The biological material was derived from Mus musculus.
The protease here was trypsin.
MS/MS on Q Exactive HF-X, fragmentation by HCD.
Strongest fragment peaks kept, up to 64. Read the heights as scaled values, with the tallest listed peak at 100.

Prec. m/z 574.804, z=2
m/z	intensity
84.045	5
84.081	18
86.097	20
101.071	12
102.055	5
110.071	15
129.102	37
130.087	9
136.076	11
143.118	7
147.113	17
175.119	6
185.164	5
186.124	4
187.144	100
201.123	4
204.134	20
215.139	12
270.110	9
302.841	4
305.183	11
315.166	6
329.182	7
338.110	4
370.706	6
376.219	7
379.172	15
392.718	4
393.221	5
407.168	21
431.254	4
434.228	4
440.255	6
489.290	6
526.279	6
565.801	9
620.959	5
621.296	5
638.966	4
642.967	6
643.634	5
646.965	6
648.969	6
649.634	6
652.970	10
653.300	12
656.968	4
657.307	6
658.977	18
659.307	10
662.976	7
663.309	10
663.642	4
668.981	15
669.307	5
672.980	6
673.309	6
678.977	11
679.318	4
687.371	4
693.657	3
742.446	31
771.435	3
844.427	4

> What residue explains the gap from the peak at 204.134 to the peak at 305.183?
The spacing comes out at 101.049. That corresponds to threonine (T), residue mass 101.048.

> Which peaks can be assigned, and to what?
y1	147.113
y2	204.134
y3	305.183
y4	376.219
y8	742.446
y9 2+	440.255
y11 2+	526.279
b3	270.110
b4	407.168
b9	844.427
y1-H2O	129.102
y1-NH3	130.087
y2-H2O	186.124
y9-H2O 2+	431.254
a4	379.172
p-H2O 2+	565.801
imm K-NH3	84.081
imm L/I	86.097
imm H	110.071

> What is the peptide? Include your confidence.
PGDHPGVLATGK
Estimated probability: 0.99

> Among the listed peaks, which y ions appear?
y1, y2, y3, y4, y8, y9 and y11.

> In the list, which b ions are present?
b3, b4 and b9.